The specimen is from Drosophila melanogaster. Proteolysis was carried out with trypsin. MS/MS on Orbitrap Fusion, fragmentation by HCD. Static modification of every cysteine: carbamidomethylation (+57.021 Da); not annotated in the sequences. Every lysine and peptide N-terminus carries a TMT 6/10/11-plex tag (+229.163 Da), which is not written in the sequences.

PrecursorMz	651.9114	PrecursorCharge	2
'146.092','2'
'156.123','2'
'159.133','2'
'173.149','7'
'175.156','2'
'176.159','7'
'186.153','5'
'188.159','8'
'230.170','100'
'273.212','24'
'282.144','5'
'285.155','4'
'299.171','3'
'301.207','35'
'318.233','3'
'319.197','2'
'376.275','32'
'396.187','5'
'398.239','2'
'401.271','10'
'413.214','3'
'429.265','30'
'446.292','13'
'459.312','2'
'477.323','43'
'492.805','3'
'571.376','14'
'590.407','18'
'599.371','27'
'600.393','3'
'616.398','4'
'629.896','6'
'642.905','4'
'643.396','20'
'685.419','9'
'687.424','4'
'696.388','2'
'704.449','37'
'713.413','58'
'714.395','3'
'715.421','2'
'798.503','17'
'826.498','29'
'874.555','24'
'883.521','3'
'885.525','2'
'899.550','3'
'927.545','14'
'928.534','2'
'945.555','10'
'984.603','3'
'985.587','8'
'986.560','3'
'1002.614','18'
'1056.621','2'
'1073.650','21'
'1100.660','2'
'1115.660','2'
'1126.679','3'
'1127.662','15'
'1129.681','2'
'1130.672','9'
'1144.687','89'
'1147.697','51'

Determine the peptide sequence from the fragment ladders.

Neutral mass 1301.808 Da (precursor m/z 651.9114, 2+).

y series read C-terminus first; origin at water plus a proton (19.018):
y1 376.275: +357.257 = K(+229.16)
y2 477.323: +101.048 = T
y3 590.407: +113.084 = L/I
y4 704.449: +114.042 = N
y6 874.555: +170.106 = a gap that could be A + V, or G + L/I
y7 1002.614: +128.059 = Q
How far from the last y ion to MH+? 300.20 = A with the terminal +229.16

b ions in order from the N-terminus, measured from a proton (1.007):
b1 301.207: +300.200 = A with the terminal +229.16
b2 429.265: +128.058 = Q
b4 599.371: +170.106 = a gap that could be A + V, or G + L/I
b5 713.413: +114.042 = N
b6 826.498: +113.085 = L/I
b7 927.545: +101.047 = T
Between the last b ion and the whole peptide (MH+ - H2O): 357.26 = K(+229.16)

These steps get as far as AQ<gap 170.106>NLTK, leaving the gaps open. I and L are not distinguished.

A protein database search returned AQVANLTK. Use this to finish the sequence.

VA accounts for the 170.106 gap (calc. 170.106).
Whole peptide: calculated 1301.807 Da, measured 1301.808.

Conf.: near certain, 99%
Fragment assignments: 230.170 -> tag ion, 713.413 -> b5, 477.323 -> y2, 704.449 -> y4, 301.207 -> b1, 376.275 -> y1, 429.265 -> b2, 826.498 -> b6, 599.371 -> b4, 273.212 -> a1, 874.555 -> y6, 643.396 -> precursor-NH3(2+), 590.407 -> y3, 1002.614 -> y7, 798.503 -> a6, 571.376 -> a4, 927.545 -> b7, 401.271 -> a2, 685.419 -> a5, 985.587 -> y7-NH3, 285.155 -> int(VAN), 642.905 -> precursor-H2O(2+), 687.424 -> y4-NH3, 413.214 -> int(QVAN), 299.171 -> int(QVA), 984.603 -> y7-H2O, 492.805 -> y7-H2O(2+), 899.550 -> a7, 398.239 -> int(VANL), 459.312 -> y2-H2O, 696.388 -> b5-NH3